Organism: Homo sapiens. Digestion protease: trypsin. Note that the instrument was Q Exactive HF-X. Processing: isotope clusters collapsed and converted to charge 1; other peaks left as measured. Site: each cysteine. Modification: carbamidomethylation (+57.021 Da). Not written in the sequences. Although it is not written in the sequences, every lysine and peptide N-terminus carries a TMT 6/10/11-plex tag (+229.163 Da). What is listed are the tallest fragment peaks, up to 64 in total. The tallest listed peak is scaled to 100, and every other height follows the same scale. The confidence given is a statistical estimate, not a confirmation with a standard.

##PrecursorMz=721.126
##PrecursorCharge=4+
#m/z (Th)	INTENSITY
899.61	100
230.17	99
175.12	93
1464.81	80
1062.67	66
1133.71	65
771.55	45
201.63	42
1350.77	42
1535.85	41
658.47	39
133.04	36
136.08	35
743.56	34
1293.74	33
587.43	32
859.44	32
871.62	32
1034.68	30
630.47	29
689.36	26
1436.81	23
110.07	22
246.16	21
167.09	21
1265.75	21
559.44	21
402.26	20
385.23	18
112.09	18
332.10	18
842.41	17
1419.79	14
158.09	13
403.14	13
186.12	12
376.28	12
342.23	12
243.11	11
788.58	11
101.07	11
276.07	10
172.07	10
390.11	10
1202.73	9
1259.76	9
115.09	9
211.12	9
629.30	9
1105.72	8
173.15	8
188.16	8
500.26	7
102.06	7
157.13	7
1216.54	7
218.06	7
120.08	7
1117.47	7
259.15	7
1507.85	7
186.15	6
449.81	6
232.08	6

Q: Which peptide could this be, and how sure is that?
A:
1) KALQYACGNALVCDNVEDARR (firm)

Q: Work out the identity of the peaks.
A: 101.07 -> Imm-Q, 102.06 -> Imm-E, 112.09 -> Imm-R-NH3, 133.04 -> Imm-C(cam), 136.08 -> Imm-Y, 158.09 -> y1-NH3, 172.07 -> int(GN), 175.12 -> y1, 201.63 -> y3(2+), 218.06 -> int(CG), 230.17 -> cleaved tag, 232.08 -> int(AC), 243.11 -> int(GNA), 259.15 -> y4(2+), 276.07 -> int(CD), 332.10 -> int(CGN), 385.23 -> y3-NH3, 390.11 -> int(CDN), 402.26 -> y3, 403.14 -> int(ACGN), 500.26 -> y4-NH3, 559.44 -> a1, 587.43 -> b1, 629.30 -> y5-NH3, 630.47 -> a2, 658.47 -> b2, 743.56 -> a3, 771.55 -> b3, 842.41 -> y7-NH3, 859.44 -> y7, 871.62 -> a4, 899.61 -> b4, 1034.68 -> a5, 1062.67 -> b5, 1105.72 -> a6, 1117.47 -> y9-NH3, 1133.71 -> b6, 1216.54 -> y10-NH3, 1265.75 -> a7, 1293.74 -> b7, 1350.77 -> b8, 1436.81 -> a9, 1464.81 -> b9, 1507.85 -> a10, 1535.85 -> b10

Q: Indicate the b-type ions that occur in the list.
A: b1, b2, b3, b4, b5, b6, b7, b8, b9 and b10.

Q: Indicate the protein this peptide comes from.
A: Structural maintenance of chromosomes protein 1A (SMC1A, Q14683), residues 607 to 627.

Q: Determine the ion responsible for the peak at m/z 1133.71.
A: m/z 1133.71, ion b6, the first 6 residues (KALQYA), charge 1+.

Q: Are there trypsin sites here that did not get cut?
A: The missed-cleavage count is 2, with no cut after K1 and R20.